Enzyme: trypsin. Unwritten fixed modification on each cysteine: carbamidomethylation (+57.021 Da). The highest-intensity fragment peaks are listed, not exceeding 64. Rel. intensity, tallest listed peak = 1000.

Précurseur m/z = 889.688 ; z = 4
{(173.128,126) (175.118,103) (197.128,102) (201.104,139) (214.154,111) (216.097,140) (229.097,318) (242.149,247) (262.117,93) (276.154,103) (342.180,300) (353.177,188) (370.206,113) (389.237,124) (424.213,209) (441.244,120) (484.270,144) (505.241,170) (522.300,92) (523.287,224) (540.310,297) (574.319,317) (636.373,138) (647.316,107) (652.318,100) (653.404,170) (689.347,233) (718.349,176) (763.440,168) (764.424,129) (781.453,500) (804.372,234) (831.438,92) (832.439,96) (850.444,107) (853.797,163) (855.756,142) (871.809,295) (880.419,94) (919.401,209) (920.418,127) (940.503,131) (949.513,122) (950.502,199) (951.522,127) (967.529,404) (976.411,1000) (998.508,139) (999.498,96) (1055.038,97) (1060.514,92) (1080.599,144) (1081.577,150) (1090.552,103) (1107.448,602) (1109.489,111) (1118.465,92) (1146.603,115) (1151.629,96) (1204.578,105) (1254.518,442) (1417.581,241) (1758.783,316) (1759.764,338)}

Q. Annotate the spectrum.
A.
276.154 y(2)+ +EK
389.237 y(3)+ +L
574.319 y(5)+ +GQ
689.347 y(6)+ +D
804.372 y(7)+ +D
919.401 y(8)+ +D
976.411 y(9)+ +G
1107.448 y(10)+ +M
1254.518 y(11)+ +F
1417.581 y(12)+ +Y
1758.783 y(15)+ +PML
242.149 b(2)+ +QL
370.206 b(3)+ +Q
441.244 b(4)+ +A
540.310 b(5)+ +V
653.404 b(6)+ +L
781.453 b(7)+ +Q
967.529 b(8)+ +W
1080.599 b(9)+ +I
1151.629 b(10)+ +A
920.418 y(16)-H2O++
353.177 b(3)-NH3+
424.213 b(4)-NH3+
522.300 b(5)-H2O+
523.287 b(5)-NH3+
636.373 b(6)-NH3+
763.440 b(7)-H2O+
764.424 b(7)-NH3+
949.513 b(8)-H2O+
950.502 b(8)-NH3+
214.154 a(2)+
197.128 int(VP)
201.104 int(PM-CO)
216.097 int(SQ)
229.097 int(PM)
262.117 int(FN)
342.180 int(PML)
652.318 int(PMLYF)

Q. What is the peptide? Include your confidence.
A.
1) QLQAVLQWIAASQFNVPMLYFMGDDDGQLEK: high, 99%

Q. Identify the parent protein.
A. A-kinase anchor protein 4 (AKAP4, A0A8U0MUB6, Mustela putorius), residues 766 to 796.

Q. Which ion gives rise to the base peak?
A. The m/z 976.411 peak is y(9)+, meaning the last 9 residues (GDDDGQLEK), charge 1+.

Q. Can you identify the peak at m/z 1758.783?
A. m/z 1758.783 is labelled y(15)+, which refers to the last 15 residues (PMLYFMGDDDGQLEK), charge 1+.

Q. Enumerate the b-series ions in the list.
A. b2, b3, b4, b5, b6, b7, b8, b9 and b10.